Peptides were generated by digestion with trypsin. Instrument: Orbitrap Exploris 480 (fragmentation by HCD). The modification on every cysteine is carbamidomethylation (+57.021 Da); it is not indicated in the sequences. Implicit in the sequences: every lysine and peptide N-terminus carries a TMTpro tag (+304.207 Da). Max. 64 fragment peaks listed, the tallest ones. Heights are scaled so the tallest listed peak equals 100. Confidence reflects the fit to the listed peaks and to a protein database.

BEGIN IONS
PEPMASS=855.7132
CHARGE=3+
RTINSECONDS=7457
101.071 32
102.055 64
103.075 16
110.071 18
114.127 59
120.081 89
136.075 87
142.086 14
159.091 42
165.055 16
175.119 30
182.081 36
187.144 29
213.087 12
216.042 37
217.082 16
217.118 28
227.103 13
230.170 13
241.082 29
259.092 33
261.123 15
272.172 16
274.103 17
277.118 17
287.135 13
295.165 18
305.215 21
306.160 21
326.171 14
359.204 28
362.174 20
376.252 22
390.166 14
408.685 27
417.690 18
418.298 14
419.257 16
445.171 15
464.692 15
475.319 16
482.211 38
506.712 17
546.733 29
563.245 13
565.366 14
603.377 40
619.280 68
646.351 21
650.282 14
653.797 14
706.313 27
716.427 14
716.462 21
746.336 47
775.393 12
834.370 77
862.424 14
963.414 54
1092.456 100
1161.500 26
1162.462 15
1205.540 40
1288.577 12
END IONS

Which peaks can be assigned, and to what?
b6 1092.456, immonium F 120.081, immonium Y 136.075, b4 834.370, b2 619.280, immonium E 102.055, b5 963.414, b7 1205.540, immonium Y(ph) 216.042, y1 182.081, immonium Q 101.071, b3 706.313, b1 376.252, intact tag 305.215, y2 295.165, int TGD 274.103, int TQG 287.135, b8-18 1288.577

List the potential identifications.
AY(+79.97)SQEEITQGFEETGDTLY (99%)

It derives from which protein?
Retinoic acid-induced protein 3 (GPRC5A, Q8NFJ5), residues 299 to 317.

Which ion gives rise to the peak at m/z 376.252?
m/z 376.252, ion b1, the first residue (A), charge 1+.

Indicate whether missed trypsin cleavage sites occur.
Missed sites: 0.